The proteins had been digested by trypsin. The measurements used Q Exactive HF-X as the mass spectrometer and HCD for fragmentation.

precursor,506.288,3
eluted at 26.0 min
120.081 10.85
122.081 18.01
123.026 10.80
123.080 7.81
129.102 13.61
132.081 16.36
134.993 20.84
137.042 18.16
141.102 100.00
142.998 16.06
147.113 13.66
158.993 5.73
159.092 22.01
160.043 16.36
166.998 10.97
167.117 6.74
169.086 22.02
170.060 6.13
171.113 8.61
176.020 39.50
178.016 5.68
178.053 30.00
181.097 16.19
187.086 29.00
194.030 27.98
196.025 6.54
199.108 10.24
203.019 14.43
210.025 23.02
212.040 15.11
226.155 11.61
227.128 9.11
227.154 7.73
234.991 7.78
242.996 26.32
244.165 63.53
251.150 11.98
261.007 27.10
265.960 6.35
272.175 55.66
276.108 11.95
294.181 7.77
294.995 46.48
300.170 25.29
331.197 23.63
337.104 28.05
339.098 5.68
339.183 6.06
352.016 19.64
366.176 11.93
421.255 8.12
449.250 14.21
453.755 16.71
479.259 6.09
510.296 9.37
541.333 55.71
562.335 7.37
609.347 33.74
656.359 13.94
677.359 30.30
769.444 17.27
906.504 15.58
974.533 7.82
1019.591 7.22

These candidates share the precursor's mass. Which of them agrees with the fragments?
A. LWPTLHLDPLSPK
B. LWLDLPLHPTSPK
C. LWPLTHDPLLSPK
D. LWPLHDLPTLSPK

A (LWPTLHLDPLSPK). In terms of matched b and y ions, the counts are 12 for A, 5 for B, 8 for C and 5 for D.

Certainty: 99%
Fragment annotation: 244.165 [y2]; 541.333 [y5]; 272.175 [a2]; 609.347 [y11^2]; 677.359 [internal-PTLHLD]; 300.170 [b2]; 331.197 [y3]; 159.092 [imm W]; 769.444 [y7]; 453.755 [y8^2]; 906.504 [y8]; 449.250 [internal-PTLH]; 656.359 [y6]; 147.113 [y1]; 129.102 [y1-H2O]; 366.176 [internal-HLD]; 226.155 [y2-H2O]; 510.296 [y9^2]; 562.335 [internal-PTLHL]; 1019.591 [y9]; 479.259 [internal-LHLD]